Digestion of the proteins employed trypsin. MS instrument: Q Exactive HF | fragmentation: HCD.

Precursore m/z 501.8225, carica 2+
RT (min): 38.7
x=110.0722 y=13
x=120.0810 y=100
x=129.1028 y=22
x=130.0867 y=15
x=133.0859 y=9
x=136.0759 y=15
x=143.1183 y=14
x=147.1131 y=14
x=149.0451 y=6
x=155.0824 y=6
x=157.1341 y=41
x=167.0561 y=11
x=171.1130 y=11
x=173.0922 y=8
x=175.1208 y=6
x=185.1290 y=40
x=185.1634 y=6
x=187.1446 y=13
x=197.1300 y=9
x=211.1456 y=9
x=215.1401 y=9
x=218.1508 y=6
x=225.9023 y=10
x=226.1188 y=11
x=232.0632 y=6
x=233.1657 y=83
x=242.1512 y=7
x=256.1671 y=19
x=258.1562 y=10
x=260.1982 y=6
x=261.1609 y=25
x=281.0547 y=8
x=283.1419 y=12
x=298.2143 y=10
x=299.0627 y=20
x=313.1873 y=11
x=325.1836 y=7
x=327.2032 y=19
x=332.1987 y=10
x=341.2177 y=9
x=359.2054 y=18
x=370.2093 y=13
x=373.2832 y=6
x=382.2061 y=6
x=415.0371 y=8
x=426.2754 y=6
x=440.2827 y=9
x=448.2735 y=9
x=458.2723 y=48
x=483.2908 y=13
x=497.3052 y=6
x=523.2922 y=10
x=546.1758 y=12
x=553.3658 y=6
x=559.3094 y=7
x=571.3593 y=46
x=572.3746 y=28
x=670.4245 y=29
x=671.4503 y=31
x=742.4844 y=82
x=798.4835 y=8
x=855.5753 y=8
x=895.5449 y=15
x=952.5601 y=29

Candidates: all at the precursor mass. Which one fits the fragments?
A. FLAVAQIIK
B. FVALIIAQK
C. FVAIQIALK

A, which is FLAVAQIIK.

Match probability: 0.99
Fragment matches:
mz,ion
120.0810,immonium F
233.1657,a2
742.4844,y7
671.4503,y6
572.3746,y5
261.1609,b2
129.1028,y1-H2O
130.0867,y1-NH3
147.1131,y1
370.2093,internal-AVAQ
313.1873,internal-AQI
332.1987,b3
855.5753,y8
242.1512,internal-AVA
373.2832,y3
260.1982,y2
426.2754,internal-AQII